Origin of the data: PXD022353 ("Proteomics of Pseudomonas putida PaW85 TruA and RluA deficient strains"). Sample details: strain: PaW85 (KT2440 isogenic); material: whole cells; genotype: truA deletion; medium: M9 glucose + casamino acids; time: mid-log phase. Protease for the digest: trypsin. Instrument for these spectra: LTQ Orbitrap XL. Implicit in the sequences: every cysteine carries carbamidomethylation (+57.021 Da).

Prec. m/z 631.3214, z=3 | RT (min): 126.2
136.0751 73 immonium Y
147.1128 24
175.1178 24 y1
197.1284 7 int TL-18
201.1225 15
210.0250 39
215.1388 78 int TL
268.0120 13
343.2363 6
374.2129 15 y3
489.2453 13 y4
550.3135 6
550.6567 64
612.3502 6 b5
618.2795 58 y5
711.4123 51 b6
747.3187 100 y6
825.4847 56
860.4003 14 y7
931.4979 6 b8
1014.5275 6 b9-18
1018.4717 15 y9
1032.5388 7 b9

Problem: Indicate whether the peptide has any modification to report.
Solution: No modification to report.

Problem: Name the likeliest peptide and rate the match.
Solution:
* ILRDNVYGTLEEDAQR - 99%

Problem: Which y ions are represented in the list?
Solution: y1, y3, y4, y5, y6, y7 and y9.